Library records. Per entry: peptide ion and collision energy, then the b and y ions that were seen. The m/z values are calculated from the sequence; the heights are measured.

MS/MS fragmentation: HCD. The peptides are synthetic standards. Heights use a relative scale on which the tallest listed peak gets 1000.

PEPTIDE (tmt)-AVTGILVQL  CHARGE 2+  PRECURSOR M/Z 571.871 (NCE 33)
{784.513, 1000} "b6"
{671.429, 820} "b5"
{883.581, 350} "b7"
{558.345, 230} "b4"
{260.160, 180} "y2"
{400.276, 50} "b2"
{359.229, 40} "y3"
{132.102, 30} "y1"
{501.323, 30} "b3"
{301.207, 20} "b1"
{1011.640, 10} "b8"

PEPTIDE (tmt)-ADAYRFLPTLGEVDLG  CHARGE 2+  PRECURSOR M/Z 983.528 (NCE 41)
{782.422, 1000} "b12²⁺"
{416.234, 970} "b2"
{889.470, 840} "b14²⁺"
{717.901, 550} "b11²⁺"
{487.271, 390} "b3"
{301.207, 340} "b1"
{650.335, 290} "b4"
{632.848, 260} "b9²⁺"
{189.123, 250} "y2"
{689.390, 210} "b10²⁺"
{806.436, 190} "b5"
{1066.588, 150} "b7"
{1550.821, 150} "y14"
{831.956, 130} "b13²⁺"
{582.324, 120} "b8²⁺"
{1563.837, 110} "b12"
{953.504, 100} "b6"
{1264.689, 80} "b9"
{1434.794, 80} "b11"
{1665.848, 50} "y15"
{304.150, 40} "y3"
{900.467, 40} "y9"

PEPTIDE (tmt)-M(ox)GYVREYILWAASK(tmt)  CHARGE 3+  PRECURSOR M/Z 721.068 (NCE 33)
{605.382, 1000} "y4"
{534.345, 900} "y3"
{791.461, 610} "y5"
{463.308, 550} "y2"
{685.871, 530} "b9²⁺"
{376.276, 520} "y1"
{892.998, 340} "y13²⁺"
{814.429, 250} "b11²⁺"
{629.329, 240} "b8²⁺"
{778.910, 240} "b10²⁺"
{904.545, 190} "y6"
{733.422, 170} "y10²⁺"
{572.787, 110} "b7²⁺"
{849.947, 110} "b12²⁺"
{426.734, 90} "b5²⁺"
{377.206, 70} "b1"
{491.255, 60} "b6²⁺"
{864.488, 60} "y12²⁺"
{396.234, 50} "y5²⁺"
{696.359, 40} "b4"

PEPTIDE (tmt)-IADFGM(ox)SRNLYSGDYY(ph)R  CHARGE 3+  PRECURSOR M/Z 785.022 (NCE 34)
{529.318, 1000} "b3"
{581.212, 850} "y3"
{175.119, 340} "y1"
{343.254, 290} "b1"
{840.292, 270} "y6"
{886.927, 250} "b14²⁺"
{733.408, 180} "b5"
{693.796, 150} "y10²⁺"
{912.874, 150} "y14²⁺"
{753.260, 140} "y5"
{1003.356, 140} "y7"
{414.291, 110} "b2"
{757.387, 100} "b11²⁺"
{675.856, 90} "b10²⁺"
{676.387, 90} "b4"
{619.313, 70} "b9²⁺"
{418.149, 60} "y2"
{562.292, 60} "b8²⁺"
{800.903, 50} "b12²⁺"
{1116.440, 50} "y8"
{696.239, 40} "y4"
{968.459, 40} "b15²⁺"
{1230.483, 40} "y9"
{880.444, 30} "b6"
{1005.906, 30} "y16²⁺"
{1089.974, 30} "b16²⁺"

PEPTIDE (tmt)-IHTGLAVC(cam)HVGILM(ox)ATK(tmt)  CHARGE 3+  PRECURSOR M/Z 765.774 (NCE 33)
{411.755, 1000} "b6²⁺"
{822.503, 670} "b6"
{921.572, 650} "b7"
{376.276, 500} "y1"
{548.361, 500} "y3"
{687.875, 460} "y10²⁺"
{477.323, 440} "y2"
{1081.603, 440} "b8"
{751.466, 390} "b5"
{376.237, 380} "b5²⁺"
{609.834, 350} "b9²⁺"
{461.286, 320} "y6²⁺"
{541.305, 320} "b8²⁺"
{343.254, 310} "b1"
{319.695, 280} "b4²⁺"
{638.382, 260} "b4"
{480.313, 230} "b2"
{978.586, 230} "y7"
{659.369, 200} "b10²⁺"
{695.396, 140} "y4"
{581.361, 130} "b3"
{808.480, 130} "y5"
{1374.744, 100} "y10"
{1077.654, 70} "y8"
{1218.661, 40} "b9"
{607.860, 30} "y9²⁺"
{737.410, 30} "y11²⁺"
{800.963, 30} "b13²⁺"
{291.184, 20} "b3²⁺"

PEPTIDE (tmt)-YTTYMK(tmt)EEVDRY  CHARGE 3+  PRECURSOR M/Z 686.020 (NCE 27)
{859.939, 1000} "b10²⁺"
{338.182, 430} "y2"
{752.892, 420} "b8²⁺"
{688.370, 250} "b7²⁺"
{832.414, 230} "y11²⁺"
{681.320, 160} "y5"
{802.426, 160} "b9²⁺"
{623.849, 150} "b6²⁺"
{393.234, 90} "b1"
{552.278, 90} "y4"
{781.890, 90} "y10²⁺"
{731.366, 50} "y9²⁺"
{758.392, 50} "b4"
{649.834, 40} "y8²⁺"
{182.081, 30} "y1"
{494.281, 30} "b2"
{584.314, 30} "y7²⁺"
{889.433, 30} "b5"
{1562.772, 30} "y10"
{453.209, 20} "y3"
{810.363, 20} "y6"

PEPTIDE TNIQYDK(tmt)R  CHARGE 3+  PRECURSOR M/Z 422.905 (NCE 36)
{266.692, 1000} "y2²⁺"
{175.119, 470} "y1"
{526.309, 350} "y6²⁺"
{469.766, 240} "y5²⁺"
{216.098, 180} "b2"
{405.737, 140} "y4²⁺"
{583.330, 100} "y7²⁺"
{324.206, 50} "y3²⁺"
{938.526, 20} "y5"

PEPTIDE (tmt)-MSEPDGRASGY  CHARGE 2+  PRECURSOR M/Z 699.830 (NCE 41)
{610.294, 1000} "y6"
{577.285, 610} "b3"
{789.365, 410} "b5"
{822.374, 370} "y8"
{448.243, 260} "b2"
{361.211, 230} "b1"
{182.081, 170} "y1"
{1038.449, 170} "y10"
{846.386, 110} "b6"
{239.103, 100} "y2"
{501.747, 60} "b7²⁺"
{326.135, 40} "y3"
{951.417, 40} "y9"
{553.273, 30} "y5"
{397.172, 20} "y4"
{537.266, 20} "b8²⁺"
{609.293, 20} "b10²⁺"
{674.338, 20} "b4"
{725.321, 20} "y7"